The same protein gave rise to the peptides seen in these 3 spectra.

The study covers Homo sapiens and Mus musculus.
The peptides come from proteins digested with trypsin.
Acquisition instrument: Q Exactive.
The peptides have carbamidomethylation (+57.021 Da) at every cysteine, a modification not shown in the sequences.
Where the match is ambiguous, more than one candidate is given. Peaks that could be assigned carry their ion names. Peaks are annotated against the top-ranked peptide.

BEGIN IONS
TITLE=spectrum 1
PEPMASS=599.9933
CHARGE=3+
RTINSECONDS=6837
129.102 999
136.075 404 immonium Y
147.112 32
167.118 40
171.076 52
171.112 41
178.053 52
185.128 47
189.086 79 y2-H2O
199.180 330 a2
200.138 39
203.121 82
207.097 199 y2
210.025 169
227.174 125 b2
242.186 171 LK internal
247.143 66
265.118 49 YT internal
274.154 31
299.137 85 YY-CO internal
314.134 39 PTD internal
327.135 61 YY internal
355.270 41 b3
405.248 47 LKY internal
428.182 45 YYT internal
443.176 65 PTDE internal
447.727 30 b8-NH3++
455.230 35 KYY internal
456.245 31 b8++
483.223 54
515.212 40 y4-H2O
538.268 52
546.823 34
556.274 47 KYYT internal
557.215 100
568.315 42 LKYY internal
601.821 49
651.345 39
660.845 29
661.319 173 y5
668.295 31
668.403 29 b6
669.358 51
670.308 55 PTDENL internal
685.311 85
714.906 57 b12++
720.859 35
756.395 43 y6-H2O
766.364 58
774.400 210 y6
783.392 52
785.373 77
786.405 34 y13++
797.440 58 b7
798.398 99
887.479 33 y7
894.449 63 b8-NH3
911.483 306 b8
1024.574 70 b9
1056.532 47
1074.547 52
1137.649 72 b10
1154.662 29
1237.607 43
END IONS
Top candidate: ILKPTDENLLKYYTS (prob. 99%)

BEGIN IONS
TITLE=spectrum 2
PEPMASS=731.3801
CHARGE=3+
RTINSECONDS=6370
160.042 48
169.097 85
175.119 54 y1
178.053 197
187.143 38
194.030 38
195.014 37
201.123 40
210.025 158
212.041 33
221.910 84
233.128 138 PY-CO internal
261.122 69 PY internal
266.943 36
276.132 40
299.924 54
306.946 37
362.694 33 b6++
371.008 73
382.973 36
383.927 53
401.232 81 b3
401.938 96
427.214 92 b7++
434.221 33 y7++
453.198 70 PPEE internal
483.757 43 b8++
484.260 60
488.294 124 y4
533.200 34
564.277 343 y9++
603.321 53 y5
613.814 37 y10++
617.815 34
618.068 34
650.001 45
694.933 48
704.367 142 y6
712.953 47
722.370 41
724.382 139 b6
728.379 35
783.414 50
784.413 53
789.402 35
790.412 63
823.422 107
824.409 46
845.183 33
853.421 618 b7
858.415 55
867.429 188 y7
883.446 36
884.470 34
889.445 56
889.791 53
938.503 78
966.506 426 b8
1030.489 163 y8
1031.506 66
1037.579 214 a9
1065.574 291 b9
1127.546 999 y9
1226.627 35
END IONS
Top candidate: RMLPPEELVPYYTDAKNR (prob. 99%)

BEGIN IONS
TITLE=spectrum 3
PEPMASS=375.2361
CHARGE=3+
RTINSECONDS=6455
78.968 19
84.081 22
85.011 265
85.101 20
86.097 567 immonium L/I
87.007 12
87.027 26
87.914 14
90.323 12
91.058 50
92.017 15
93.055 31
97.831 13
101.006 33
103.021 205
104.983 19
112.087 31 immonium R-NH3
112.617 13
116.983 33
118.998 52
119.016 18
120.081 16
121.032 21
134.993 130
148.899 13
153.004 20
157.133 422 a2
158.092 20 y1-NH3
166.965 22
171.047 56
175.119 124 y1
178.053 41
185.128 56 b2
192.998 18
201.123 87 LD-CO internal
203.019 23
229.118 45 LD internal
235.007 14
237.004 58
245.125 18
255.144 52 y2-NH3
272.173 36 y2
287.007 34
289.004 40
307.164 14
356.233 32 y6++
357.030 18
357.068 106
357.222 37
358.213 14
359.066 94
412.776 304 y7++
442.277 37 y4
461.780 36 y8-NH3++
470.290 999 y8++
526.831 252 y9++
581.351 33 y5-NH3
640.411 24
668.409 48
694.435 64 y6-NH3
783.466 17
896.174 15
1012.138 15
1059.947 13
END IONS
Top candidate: ALDLLRGLPR (prob. 99%)

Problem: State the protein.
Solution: Large ribosomal subunit protein uL15m (MRPL15, Q9P015, Homo sapiens).

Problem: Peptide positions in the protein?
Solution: ALDLLRGLPR (12-21), RMLPPEELVPYYTDAKNR (203-220), ILKPTDENLLKYYTS (282-296).

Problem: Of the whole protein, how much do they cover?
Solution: 43 of its 296 residues (15%).